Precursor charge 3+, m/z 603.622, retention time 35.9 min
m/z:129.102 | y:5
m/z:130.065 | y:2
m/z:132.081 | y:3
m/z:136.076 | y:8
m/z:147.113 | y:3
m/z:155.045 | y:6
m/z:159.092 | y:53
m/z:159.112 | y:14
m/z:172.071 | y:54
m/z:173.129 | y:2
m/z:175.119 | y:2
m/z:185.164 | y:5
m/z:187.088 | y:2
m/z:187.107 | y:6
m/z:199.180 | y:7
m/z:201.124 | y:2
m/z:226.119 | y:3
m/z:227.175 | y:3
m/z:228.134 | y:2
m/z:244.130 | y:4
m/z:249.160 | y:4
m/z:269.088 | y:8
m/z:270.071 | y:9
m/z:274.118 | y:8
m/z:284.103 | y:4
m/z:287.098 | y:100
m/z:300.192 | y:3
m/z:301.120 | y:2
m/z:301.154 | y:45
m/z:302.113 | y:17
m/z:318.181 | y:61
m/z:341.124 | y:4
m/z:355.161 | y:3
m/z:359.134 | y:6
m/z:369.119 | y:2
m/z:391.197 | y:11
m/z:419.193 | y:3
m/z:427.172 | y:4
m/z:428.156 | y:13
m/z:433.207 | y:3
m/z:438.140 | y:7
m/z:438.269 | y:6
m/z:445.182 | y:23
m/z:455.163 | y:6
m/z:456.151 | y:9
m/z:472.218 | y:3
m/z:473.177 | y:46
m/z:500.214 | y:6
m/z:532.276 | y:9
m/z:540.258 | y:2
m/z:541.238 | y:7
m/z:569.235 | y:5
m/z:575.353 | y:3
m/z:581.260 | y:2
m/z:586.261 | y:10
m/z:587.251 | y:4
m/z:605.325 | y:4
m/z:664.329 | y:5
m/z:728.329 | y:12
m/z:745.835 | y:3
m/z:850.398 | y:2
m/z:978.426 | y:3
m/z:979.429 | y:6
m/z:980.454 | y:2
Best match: SVLYYQNNVFM[Oxidation]SEAK
Reliability: 0.90
Modified residues: oxidation on M11
Explained intensity: 9%
Backbone bonds with an ion: 5 of 14
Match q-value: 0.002
Neutral mass: 1807.844 Da
Residues the ladder does not order: S1-V2, Y4-V9, M11-A14
What each peak is: 129.102 (y1-H2O), 136.076 (Y immonium), 147.113 (y1), 159.112 (a2), 187.107 (b2), 201.124 (y2-NH3), 300.192 (b3), 581.260 (y5), 664.329 (y6-CH4SO), 728.329 (y6)

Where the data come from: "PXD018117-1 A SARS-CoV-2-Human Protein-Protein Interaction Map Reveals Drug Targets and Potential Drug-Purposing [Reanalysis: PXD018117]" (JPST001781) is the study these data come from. The proteins underwent trypsin digestion. The instrument used was Q Exactive Plus.